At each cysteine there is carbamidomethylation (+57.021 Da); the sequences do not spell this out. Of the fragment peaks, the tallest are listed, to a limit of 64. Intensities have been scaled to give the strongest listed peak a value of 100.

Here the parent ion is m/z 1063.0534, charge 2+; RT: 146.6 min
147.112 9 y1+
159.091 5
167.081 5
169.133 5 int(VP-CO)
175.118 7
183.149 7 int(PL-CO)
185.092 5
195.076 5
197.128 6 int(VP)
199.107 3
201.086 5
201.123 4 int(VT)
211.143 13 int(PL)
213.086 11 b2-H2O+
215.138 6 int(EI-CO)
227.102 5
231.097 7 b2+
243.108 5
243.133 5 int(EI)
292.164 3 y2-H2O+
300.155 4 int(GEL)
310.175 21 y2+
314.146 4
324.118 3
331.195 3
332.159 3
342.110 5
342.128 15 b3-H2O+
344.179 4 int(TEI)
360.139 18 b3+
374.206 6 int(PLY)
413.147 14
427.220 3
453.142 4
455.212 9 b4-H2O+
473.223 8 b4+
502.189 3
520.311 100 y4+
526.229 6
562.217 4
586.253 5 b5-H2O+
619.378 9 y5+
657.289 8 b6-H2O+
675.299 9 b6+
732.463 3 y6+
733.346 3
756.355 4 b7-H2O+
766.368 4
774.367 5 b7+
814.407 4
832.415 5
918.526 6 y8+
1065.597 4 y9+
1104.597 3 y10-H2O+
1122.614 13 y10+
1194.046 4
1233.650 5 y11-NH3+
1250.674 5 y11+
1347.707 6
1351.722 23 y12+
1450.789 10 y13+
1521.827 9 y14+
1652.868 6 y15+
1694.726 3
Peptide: ETEIMAVTQGFGELVPLYK (0.90)
Modified residues: none | Monoisotopic mass: 2124.0813 Da | Share of listed intensity explained: 75% | Bonds covered: 15 of 18 | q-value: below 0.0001 | Protein's organism: Sparus aurata | Observed mass: 2124.092 Da

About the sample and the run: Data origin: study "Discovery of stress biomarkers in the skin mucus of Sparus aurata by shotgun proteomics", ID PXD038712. The sample derives from Sparus aurata. Experimental condition: material: skin mucus; treatment: hypoxia. The digest was prepared with trypsin. Acquired on Q Exactive.